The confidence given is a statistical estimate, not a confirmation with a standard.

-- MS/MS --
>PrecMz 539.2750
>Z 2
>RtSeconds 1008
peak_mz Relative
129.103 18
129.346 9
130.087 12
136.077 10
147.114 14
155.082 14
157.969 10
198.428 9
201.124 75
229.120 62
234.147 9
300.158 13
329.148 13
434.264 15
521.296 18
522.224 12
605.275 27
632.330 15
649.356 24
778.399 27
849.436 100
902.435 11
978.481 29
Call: VEAEQSSISK
How sure: 0.99
Theoretical neutral mass: 1076.5350 Da | Share of listed intensity explained: 81% | Backbone bonds with an ion: 8 of 9 | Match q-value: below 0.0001 | Protein match: Uncharacterized protein LOC113496067 (LOC113496067, A0A7E5VRR3) | Organism: Trichoplusia ni
Assignments: y1 +K 147.114, y2 +S 234.147, y4 +SI 434.264, y5 +S 521.296, y6 +Q 649.356, y7 +E 778.399, y8 +A 849.436, y9 +E 978.481, b2 +VE 229.120, b3 +A 300.158, y1-H2O 129.103, y1-NH3 130.087, y6-NH3 632.330, a2 201.124, int. AEQ 329.148

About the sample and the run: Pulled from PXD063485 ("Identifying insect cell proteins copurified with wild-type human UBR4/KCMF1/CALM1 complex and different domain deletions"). The biological material was derived from Trichoplusia ni. Human UBR4/KCMF1/CALM1 E4 ubiquitin ligase complexes (wild type and deletions of the KCMF1 ZZ-DZB domain, the UBR4 BS2 domain or the UBR4 UBL domain) were purified from insect cells. LC-MS identified insect proteins that copurify with the complexes, looking for proteins lost on domain deletion. Digests with three proteases were used to map the native N-termini of the copurified proteins. Each run is a combined search result covering several complex variants. Conditions of this sample: strain: High Five cells; material: purified recombinant human UBR4/KCMF1/CALM1 complex with copurified insect proteins; extract: HisTrap affinity and size-exclusion purification. Enzyme used for proteolysis: trypsin. Instrument: Orbitrap Exploris 480 (fragmentation by HCD).